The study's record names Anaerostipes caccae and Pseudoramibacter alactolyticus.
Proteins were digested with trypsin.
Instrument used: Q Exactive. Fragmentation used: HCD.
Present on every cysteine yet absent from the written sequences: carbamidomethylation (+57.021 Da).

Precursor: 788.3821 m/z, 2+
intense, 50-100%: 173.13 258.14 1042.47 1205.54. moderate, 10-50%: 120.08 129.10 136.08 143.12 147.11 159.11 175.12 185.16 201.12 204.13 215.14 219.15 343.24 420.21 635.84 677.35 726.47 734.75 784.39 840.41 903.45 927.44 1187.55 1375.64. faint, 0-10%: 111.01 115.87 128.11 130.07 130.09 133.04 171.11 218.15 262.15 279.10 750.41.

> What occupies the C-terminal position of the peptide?
Lysine, written K.

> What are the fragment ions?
[(129.10, "y1-H2O"), (130.09, "y1-NH3"), (136.08, "Y immonium"), (143.12, "IG-CO internal"), (147.11, "y1"), (171.11, "IG internal"), (173.13, "a2"), (201.12, "b2"), (204.13, "y2"), (258.14, "b3"), (279.10, "YD internal"), (420.21, "y4"), (677.35, "y7"), (840.41, "y8"), (927.44, "y9"), (1042.47, "y10"), (1205.54, "y11"), (1375.64, "y13")]

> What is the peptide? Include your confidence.
SIGIYDSYGSISEGK
Confidence: almost certain

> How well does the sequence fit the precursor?
The theoretical m/z is 788.3805, which gives an error of +2.0 ppm.

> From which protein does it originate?
N-acetylglucosamine-6-phosphate deacetylase (nagA, B0MGE8, Anaerostipes caccae), residues 333 to 347.

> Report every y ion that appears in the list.
y1, y2, y4, y7, y8, y9, y10, y11 and y13.

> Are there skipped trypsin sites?
No missed sites.